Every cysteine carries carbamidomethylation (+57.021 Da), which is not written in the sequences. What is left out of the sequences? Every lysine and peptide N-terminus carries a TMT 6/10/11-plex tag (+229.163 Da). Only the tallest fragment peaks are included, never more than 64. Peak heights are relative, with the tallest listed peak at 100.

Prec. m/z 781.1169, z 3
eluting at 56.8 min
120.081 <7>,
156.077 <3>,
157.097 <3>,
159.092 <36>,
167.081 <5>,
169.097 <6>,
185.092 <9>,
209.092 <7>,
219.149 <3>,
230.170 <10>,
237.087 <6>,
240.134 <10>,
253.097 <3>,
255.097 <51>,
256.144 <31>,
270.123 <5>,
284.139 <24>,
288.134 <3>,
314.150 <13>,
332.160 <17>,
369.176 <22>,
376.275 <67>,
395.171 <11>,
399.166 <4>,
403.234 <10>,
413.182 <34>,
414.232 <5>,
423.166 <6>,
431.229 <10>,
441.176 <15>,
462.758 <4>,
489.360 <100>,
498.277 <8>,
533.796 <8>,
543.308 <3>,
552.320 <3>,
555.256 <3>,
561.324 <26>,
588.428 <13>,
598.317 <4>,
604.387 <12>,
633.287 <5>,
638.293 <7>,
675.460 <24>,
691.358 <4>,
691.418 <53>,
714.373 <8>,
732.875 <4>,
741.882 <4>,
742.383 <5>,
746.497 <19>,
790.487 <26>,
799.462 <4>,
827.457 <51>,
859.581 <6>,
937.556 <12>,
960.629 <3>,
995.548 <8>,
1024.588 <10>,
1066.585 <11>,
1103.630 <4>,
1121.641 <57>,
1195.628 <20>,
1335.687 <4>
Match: QGQGGGLPAAEWTLASVLK, secure, 99%
Modifications: only the fixed ones
Chemical formula: C100[13C]8H175N25[15N]2O30
Monoisotopic mass: 2340.3207 Da
Precursor error: +3.5 ppm
Explained intensity: 43%
Bond coverage: 13 of 18
Precursor neutral mass: 2340.329 Da
Termini: one end was not made by the enzyme
Order not shown by the fragments: Q1-Q3, P8-A9
Explained peaks:
W immonium	159.092
intact tag	230.170
PAA internal	240.134
PAAE internal	369.176
y1	376.275
y2	489.360
b3	543.308
PAAEW internal	555.256
y3	588.428
y4	675.460
b6	714.373
y5	746.497
a7	799.462
b7	827.457
y6	859.581
y7	960.629
b9	995.548
b10	1066.585
b11	1195.628

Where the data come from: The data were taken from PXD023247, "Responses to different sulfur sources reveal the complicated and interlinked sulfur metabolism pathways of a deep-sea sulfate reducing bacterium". The sample was taken from Oceanidesulfovibrio marinus. Cleavage enzyme: trypsin. MS instrument: Q Exactive Plus | fragmentation: HCD.